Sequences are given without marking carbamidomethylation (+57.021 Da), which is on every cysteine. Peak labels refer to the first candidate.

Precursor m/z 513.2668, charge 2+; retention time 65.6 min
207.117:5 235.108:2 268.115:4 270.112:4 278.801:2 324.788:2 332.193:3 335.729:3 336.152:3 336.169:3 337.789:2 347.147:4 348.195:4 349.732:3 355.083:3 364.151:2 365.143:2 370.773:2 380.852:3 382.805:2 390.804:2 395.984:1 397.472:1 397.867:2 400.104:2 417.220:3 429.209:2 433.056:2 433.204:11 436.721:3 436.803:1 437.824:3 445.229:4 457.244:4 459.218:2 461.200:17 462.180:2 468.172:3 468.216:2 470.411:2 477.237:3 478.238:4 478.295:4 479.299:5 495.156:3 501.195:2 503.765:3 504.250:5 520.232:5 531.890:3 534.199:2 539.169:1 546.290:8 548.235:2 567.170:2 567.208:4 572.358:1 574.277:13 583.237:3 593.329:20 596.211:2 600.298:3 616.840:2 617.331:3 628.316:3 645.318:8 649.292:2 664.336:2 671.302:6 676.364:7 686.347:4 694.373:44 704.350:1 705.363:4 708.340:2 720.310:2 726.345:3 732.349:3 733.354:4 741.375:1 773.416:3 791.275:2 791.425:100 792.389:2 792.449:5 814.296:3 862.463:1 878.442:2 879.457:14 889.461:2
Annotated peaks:
* 235.11 = b2
* 336.15 = b3
* 433.20 = b4
* 504.25 = b5
* 593.33 = y5
* 732.35 = b7
* 773.42 = y7-H2O
* 791.43 = y7
Potential peptides: {"SFTPAVEFK": "low, 40%", "FSPTDFLAK": "very low, 10%"}

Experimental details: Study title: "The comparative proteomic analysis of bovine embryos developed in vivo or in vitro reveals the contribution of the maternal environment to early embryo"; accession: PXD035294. Species sampled: Bos taurus. Protease: trypsin. Spectrometer: timsTOF.